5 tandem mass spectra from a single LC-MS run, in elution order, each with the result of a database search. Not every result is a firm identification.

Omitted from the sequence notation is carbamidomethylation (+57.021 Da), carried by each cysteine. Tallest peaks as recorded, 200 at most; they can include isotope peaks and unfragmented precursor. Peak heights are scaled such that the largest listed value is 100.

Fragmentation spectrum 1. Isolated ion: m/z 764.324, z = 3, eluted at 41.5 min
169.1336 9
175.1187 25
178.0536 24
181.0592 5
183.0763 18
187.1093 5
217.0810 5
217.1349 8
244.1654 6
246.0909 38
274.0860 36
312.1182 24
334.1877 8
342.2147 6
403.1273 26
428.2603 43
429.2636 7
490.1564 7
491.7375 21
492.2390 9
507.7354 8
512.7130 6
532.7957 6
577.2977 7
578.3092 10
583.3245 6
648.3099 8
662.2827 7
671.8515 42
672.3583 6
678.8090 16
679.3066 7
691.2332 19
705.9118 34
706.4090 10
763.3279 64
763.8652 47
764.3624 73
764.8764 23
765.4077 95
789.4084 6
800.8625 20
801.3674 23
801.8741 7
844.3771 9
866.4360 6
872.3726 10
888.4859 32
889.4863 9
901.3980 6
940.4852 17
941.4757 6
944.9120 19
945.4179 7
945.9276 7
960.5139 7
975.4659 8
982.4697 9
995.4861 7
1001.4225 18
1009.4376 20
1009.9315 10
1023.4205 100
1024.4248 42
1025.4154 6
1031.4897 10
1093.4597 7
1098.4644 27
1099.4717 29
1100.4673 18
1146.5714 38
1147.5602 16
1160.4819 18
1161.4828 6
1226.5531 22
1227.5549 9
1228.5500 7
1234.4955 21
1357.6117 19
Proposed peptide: (+26)-SCESNSPFPVHPGTAECCTK (possible, 40%)
Peak labels: 246.0909 a_2, 274.0860 b_2, 334.1877 int(PVH), 403.1273 b_3, 490.1564 b_4, 578.3092 int(PFPVH), 678.8090 y_12(2+), 679.3066 y_12(2+) iso1, 691.2332 b_6, 800.8625 y_14(2+), 801.3674 y_14(2+) iso1, 801.8741 y_14(2+) iso2, 844.3771 y_15(2+), 901.3980 y_16(2+), 944.9120 y_17(2+), 945.4179 y_17(2+) iso1, 945.9276 y_17(2+) iso2, 1009.4376 y_18(2+), 1009.9315 y_18(2+) iso1, 1023.4205 y_9, 1024.4248 y_9 iso1, 1160.4819 y_10, 1161.4828 y_10 iso1

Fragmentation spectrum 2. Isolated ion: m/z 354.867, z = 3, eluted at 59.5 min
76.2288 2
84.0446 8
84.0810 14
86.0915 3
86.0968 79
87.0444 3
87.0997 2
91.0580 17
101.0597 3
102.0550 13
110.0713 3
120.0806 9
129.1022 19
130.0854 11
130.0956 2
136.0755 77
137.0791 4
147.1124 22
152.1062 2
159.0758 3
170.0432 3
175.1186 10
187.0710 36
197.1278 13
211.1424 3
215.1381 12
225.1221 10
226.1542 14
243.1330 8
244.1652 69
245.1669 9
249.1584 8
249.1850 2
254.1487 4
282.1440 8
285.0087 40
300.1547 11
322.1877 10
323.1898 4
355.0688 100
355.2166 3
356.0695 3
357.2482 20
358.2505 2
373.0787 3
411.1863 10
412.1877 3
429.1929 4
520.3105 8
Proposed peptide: EIGELYLPK via the M+1 peak (confident, 99%)
Formula: C50H80N10O15; Calculated monoisotopic mass: 1060.5805 Da; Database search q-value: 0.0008
Peak labels: 84.0446 E-H2O immonium, 84.0810 K-NH3 immonium, 86.0968 L/I immonium, 87.0997 L/I immonium iso1, 102.0550 a_1, 129.1022 y_1-H2O, 130.0854 y_1-NH3, 136.0755 Y immonium, 137.0791 Y immonium iso1, 147.1124 y_1, 159.0758 int(GE-CO), 187.0710 int(GE), 211.1424 int(LP), 215.1381 a_2, 225.1221 b_2-H2O, 226.1542 y_2-H2O, 243.1330 b_2, 244.1652 y_2, 245.1669 y_2 iso1, 282.1440 b_3-H2O, 300.1547 b_3, 357.2482 y_3, 358.2505 y_3 iso1, 411.1863 b_4-H2O, 412.1877 b_4-H2O iso1, 429.1929 b_4, 520.3105 y_4

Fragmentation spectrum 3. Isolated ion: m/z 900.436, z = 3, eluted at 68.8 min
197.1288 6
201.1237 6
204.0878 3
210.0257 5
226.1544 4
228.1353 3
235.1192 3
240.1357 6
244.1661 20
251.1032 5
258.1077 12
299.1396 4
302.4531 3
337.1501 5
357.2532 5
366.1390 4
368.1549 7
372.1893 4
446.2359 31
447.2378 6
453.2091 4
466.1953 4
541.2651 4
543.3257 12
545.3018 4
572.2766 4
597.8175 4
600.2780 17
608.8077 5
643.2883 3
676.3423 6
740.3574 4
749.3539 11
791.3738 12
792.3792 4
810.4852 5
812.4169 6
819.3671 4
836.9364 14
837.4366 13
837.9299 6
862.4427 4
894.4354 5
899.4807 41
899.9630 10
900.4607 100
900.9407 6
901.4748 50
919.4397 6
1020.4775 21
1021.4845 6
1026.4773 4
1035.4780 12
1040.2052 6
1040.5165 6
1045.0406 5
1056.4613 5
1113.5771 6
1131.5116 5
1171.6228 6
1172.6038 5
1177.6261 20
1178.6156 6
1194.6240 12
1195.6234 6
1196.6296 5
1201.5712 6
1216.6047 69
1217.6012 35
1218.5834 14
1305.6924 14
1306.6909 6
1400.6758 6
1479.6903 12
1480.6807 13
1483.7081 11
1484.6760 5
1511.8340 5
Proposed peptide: EKFSDASYQSINIPVTQN(deam)MVPSSR (probable, 90%)
Formula: C116H183N31O41S; Calculated monoisotopic mass: 2698.2908 Da; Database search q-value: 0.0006
Peak labels: 240.1357 b_2-H2O, 446.2359 y_4, 447.2378 y_4 iso1, 466.1953 int(SYQS), 541.2651 int(PVTQN(deam)), 545.3018 y_5, 600.2780 y_11-NH3(2+), 608.8077 y_11(2+), 676.3423 y_6, 791.3738 y_7, 792.3792 y_7 iso1, 894.4354 precursor-H2O(3+), 919.4397 y_8, 1020.4775 y_9, 1021.4845 y_9 iso1, 1056.4613 b_9, 1216.6047 y_11, 1217.6012 y_11 iso1, 1483.7081 b_13

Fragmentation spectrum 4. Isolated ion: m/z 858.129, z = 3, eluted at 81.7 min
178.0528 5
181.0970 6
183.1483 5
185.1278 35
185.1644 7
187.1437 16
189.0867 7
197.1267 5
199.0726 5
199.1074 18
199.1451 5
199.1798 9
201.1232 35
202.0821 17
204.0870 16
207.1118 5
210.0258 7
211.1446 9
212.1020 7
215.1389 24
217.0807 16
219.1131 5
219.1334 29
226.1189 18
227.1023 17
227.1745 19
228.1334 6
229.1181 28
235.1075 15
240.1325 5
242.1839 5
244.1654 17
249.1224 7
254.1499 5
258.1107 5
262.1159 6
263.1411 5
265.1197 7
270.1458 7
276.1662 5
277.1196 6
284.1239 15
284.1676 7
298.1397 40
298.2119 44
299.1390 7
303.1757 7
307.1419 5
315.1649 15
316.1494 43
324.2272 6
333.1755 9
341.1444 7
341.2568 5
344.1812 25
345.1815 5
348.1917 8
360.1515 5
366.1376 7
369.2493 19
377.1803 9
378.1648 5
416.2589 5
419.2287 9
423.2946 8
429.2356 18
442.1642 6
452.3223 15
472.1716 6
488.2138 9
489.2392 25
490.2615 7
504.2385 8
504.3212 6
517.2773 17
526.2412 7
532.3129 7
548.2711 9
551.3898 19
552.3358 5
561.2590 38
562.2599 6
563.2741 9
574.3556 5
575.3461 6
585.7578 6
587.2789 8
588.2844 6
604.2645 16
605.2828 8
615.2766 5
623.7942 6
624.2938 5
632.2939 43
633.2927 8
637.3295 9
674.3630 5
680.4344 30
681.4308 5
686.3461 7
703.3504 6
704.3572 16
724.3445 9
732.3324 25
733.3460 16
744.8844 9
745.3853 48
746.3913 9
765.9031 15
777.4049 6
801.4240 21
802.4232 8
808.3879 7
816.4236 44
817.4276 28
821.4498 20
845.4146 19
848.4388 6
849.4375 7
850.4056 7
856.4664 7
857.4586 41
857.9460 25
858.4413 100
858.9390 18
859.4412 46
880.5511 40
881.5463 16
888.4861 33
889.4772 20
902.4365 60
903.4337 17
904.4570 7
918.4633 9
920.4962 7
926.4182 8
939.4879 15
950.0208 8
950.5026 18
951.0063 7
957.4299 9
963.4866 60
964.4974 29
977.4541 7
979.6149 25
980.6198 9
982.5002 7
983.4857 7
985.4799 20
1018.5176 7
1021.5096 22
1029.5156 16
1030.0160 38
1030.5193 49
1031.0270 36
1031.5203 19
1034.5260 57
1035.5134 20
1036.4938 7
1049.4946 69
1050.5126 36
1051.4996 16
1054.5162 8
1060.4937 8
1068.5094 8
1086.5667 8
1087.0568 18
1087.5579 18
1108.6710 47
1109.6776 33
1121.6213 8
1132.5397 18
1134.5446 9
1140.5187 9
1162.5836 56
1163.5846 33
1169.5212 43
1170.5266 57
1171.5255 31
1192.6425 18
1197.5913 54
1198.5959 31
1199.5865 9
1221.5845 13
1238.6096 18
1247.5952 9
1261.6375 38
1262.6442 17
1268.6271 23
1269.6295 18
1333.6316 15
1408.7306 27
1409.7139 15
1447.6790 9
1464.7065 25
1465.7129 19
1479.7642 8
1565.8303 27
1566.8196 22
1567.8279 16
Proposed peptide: DTVIKPLLVEPEGLEKETTFNSL (confident, 99%)
Formula: C116H190N26O39; Calculated monoisotopic mass: 2571.3684 Da; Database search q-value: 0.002; Cleavage: one end was not made by the enzyme
Peak labels: 189.0867 a_2, 199.0726 b_2-H2O, 201.1232 y_2-H2O, 217.0807 b_2, 219.1334 y_2, 284.1239 int(PEG), 298.1397 b_3-H2O, 315.1649 y_3-H2O, 316.1494 b_3, 324.2272 int(PLL), 333.1755 y_3, 423.2946 int(PLLV), 429.2356 b_4, 452.3223 int(IKPL), 526.2412 y_9-NH3(2+), 552.3358 int(PLLVE), 563.2741 y_5-H2O, 724.3445 y_13-NH3(2+), 880.5511 b_8, 939.4879 y_8, 979.6149 b_9, 980.6198 b_9 iso1, 1050.5126 y_9-H2O, 1051.4996 y_9-NH3, 1068.5094 y_9, 1108.6710 b_10, 1109.6776 b_10 iso1, 1221.5845 y_11-NH3, 1238.6096 y_11, 1447.6790 y_13-NH3, 1464.7065 y_13, 1465.7129 y_13 iso1

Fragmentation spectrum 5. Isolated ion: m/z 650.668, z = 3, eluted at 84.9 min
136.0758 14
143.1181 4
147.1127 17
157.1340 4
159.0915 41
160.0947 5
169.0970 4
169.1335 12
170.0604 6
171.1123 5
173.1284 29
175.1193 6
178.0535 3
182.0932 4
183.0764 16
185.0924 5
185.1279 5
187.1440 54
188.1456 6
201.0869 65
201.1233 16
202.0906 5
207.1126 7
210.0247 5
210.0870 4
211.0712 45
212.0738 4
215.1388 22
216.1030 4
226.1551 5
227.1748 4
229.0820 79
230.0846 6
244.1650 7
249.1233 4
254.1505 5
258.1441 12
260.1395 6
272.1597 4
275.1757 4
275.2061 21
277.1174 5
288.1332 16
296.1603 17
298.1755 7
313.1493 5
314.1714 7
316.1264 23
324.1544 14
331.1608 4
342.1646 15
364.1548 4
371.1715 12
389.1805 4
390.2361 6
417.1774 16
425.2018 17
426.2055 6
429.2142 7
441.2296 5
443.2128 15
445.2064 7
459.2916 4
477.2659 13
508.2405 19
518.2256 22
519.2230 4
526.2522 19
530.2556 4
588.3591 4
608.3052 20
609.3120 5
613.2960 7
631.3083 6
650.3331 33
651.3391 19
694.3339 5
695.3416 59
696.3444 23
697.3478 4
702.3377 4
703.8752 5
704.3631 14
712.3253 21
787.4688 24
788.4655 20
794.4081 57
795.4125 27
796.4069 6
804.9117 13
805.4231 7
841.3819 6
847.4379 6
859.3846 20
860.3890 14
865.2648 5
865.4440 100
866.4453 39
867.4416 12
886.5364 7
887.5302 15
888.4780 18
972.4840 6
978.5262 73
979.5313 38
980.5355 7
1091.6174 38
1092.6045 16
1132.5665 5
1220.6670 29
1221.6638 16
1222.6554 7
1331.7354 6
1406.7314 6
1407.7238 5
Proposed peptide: (+26)-DSITTWEILAVSMSDKK (probable, 90%)
Calculated monoisotopic mass: 1948.9816 Da; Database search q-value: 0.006
Peak labels: 143.1181 int(AV-CO), 147.1127 y_1, 157.1340 int(LA-CO), 159.0915 W immonium, 160.0947 W immonium iso1, 171.1123 int(AV), 173.1284 int(SI-CO), 185.1279 int(LA), 187.1440 int(IT-CO), 188.1456 int(IT-CO) iso1, 201.0869 a_2, 201.1233 int(SI), 202.0906 a_2 iso1, 211.0712 b_2-H2O, 212.0738 b_2-H2O iso1, 215.1388 int(IT), 227.1748 int(IL), 229.0820 b_2, 230.0846 b_2 iso1, 258.1441 int(AVS), 260.1395 int(TW-CO), 275.2061 y_2, 288.1332 int(TW), 313.1493 int(SDK-H2O), 314.1714 a_3, 316.1264 int(WE), 324.1544 b_3-H2O, 331.1608 int(SDK), 342.1646 b_3, 371.1715 int(TTW-H2O), 389.1805 int(TTW), 390.2361 y_3, 417.1774 int(TWE), 425.2018 b_4-H2O, 426.2055 b_4-H2O iso1, 429.2142 int(WEI), 443.2128 b_4, 477.2659 y_4, 518.2256 int(TTWE), 526.2522 b_5-H2O, 608.3052 y_5, 609.3120 y_5 iso1, 695.3416 y_6, 696.3444 y_6 iso1, 697.3478 y_6 iso2, 703.8752 y_12(2+), 712.3253 b_6-H2O, 794.4081 y_7, 795.4125 y_7 iso1, 804.9117 y_14(2+), 841.3819 b_7-H2O, 847.4379 y_8-H2O, 859.3846 b_7, 860.3890 b_7 iso1, 865.4440 y_8, 866.4453 y_8 iso1, 867.4416 y_8 iso2, 978.5262 y_9, 979.5313 y_9 iso1, 980.5355 y_9 iso2, 1091.6174 y_10, 1220.6670 y_11, 1221.6638 y_11 iso1, 1406.7314 y_12, 1407.7238 y_12 iso1

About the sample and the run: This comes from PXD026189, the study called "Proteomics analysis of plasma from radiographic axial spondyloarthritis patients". Taxon: Homo sapiens. Experimental condition: material: depleted plasma; treatment: adalimumab; clinical group: axial spondyloarthritis, non-responder. Protease for the digest: trypsin. Acquisition instrument: Q Exactive HF.